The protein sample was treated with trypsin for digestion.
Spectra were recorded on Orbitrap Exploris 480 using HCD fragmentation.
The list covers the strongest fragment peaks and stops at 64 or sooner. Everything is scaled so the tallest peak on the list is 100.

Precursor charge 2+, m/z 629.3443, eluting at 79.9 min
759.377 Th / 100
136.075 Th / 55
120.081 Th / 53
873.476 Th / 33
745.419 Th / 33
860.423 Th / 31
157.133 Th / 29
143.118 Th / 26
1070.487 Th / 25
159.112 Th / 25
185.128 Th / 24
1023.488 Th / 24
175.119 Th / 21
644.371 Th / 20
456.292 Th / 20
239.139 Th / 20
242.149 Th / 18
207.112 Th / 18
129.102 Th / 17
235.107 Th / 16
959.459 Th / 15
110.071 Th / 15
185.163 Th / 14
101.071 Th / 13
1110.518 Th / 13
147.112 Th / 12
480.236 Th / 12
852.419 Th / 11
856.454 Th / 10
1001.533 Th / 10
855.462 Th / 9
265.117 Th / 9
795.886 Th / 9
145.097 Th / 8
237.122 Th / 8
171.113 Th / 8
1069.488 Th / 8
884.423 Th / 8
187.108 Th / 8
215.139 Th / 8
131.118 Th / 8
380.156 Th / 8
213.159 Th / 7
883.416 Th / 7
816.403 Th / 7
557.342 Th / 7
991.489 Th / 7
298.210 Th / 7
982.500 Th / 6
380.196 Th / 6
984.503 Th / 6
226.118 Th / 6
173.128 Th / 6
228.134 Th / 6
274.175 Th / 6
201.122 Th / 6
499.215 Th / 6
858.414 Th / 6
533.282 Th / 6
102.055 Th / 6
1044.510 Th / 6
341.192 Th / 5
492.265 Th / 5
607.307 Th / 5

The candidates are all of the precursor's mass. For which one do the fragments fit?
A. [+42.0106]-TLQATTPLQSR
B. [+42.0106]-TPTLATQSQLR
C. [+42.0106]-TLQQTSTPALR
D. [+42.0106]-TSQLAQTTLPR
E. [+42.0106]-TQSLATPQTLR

Select C ([+42.0106]-TLQQTSTPALR).

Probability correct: 0.99
Assignments:
  101.07 Q immonium
  175.12 y(1)
  239.14 b(2)-H2O
  456.29 y(4)
  492.27 y(9)-H2O++
  557.34 y(5)
  644.37 y(6)
  745.42 y(7)
  855.46 y(8)-H2O
  856.45 y(8)-NH3
  873.48 y(8)
  984.50 y(9)-NH3
  1001.53 y(9)
Another precursor seems to contribute: FSYTPETWAR (2+, m/z 629.30): b(2) 235.11, b(4) 499.22, y(4) 533.28, y(6) 759.38, y(7) 860.42, y(8) 1023.49, y(9) 1110.52